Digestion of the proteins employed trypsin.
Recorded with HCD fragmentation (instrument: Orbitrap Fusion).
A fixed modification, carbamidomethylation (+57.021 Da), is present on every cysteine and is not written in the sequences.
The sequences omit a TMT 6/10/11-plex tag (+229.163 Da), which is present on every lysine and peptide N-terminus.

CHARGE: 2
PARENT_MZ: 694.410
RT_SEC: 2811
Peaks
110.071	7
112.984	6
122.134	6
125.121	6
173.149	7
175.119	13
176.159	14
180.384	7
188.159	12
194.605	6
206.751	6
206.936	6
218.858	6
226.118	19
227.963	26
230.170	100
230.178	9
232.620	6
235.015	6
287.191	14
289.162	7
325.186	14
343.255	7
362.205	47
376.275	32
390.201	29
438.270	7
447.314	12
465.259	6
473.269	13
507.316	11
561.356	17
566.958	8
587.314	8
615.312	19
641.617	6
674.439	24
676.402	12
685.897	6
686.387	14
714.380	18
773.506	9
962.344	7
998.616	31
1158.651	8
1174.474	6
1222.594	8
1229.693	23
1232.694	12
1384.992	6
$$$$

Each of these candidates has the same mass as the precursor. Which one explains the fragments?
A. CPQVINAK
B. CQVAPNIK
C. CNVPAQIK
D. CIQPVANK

Answer: A

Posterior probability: 0.99
Explained peaks: cleaved tag (230.170), internal PQV (325.186), a1 (362.205), y1 (376.275), b1 (390.201), internal PQVI (438.270), y2 (447.314), y3 (561.356), a3 (587.314), b3 (615.312), y4 (674.439), precursor-NH3(2+) (685.897), a4 (686.387), b4 (714.380), y5 (773.506), y7 (998.616)